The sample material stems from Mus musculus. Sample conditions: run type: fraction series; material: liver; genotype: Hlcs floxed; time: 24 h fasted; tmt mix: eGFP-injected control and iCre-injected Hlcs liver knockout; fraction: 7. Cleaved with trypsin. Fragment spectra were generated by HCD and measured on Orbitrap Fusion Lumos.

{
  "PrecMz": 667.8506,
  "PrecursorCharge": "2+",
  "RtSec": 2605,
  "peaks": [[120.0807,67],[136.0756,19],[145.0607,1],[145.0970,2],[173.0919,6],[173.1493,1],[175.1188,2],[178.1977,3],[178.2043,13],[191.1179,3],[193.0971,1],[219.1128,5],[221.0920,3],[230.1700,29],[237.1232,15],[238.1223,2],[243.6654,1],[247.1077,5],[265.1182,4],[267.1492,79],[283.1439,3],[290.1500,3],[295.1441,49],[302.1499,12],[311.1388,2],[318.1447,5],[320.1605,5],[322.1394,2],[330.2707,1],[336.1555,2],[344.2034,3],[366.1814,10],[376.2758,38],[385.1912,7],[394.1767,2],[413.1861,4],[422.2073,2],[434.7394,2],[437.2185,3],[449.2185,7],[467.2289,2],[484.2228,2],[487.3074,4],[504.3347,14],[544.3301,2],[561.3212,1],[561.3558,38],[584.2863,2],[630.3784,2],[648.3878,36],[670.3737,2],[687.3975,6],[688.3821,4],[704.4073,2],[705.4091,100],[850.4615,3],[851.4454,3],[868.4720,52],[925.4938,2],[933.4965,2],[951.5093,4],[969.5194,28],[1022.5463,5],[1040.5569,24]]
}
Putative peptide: FFATYGSGQK(+229.16)
How sure: confident
Elemental formula: C60[13C]4H92N13[15N]O17
Calculated mass: 1333.6869 Da
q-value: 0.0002
Observed mass: 1333.687 Da
Assigned peaks:
Imm-F 120.0807
Imm-Y 136.0756
internal GS 145.0607
internal AT-CO 145.0970
internal AT 173.0919
internal FA-CO 191.1179
internal YG-CO 193.0971
internal FA 219.1128
internal YG 221.0920
cleaved tag 230.1700
internal TY-CO 237.1232
internal TY-H2O 247.1077
internal TY 265.1182
a2 267.1492
b2 295.1441
internal FAT-H2O 302.1499
internal ATY-H2O 318.1447
internal FAT 320.1605
internal TYG 322.1394
internal ATY 336.1555
y5-H2O(2+) 344.2034
b3 366.1814
y1 376.2758
y6(2+) 434.7394
b4-H2O 449.2185
b4 467.2289
y2-NH3 487.3074
y2 504.3347
y3-NH3 544.3301
y3 561.3558
y4-H2O 630.3784
y4 648.3878
y5-H2O 687.3975
y5-NH3 688.3821
y5 705.4091
y6-H2O 850.4615
y6-NH3 851.4454
y6 868.4720
y7-H2O 951.5093
y7 969.5194
y8-H2O 1022.5463
y8 1040.5569